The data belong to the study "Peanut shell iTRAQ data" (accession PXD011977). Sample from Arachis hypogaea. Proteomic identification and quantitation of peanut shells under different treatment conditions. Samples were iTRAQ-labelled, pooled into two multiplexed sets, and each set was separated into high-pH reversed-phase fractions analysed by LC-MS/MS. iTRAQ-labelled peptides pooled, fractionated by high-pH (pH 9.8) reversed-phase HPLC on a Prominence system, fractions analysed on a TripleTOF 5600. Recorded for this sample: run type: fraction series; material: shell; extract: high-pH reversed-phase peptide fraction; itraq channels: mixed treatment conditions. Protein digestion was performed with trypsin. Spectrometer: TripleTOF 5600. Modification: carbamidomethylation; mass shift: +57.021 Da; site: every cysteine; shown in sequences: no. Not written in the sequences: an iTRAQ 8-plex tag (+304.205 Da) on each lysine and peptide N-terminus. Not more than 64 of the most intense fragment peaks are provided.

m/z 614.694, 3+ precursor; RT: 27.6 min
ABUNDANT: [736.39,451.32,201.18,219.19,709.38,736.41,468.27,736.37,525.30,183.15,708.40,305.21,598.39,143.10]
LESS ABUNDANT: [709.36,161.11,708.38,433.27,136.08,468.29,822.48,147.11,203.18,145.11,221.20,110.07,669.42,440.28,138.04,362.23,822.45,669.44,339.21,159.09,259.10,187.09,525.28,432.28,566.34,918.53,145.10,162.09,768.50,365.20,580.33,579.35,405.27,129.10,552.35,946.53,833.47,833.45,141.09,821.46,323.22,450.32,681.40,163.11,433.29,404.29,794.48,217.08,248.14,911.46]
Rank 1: YGPNPIQVAFK 0.99
Modified residues: only the fixed ones
Formula: C73[13C]14H136N20[15N]2O21
Calculated monoisotopic mass: 1841.0661 Da
Bonds covered: 8 of 10
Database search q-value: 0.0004
Precursor neutral mass: 1841.060 Da
Residues whose order the peaks leave open: Y1-G2, P3-N4
Marked peaks: 136.08 -> imm Y | 339.21 -> internal-PIQ | 440.28 -> a1 | 451.32 -> y1 | 525.30 -> b2 | 598.39 -> y2 | 669.42 -> y3 | 708.40 -> a4 | 736.39 -> b4 | 768.50 -> y4 | 833.45 -> b5 | 918.53 -> a6 | 946.53 -> b6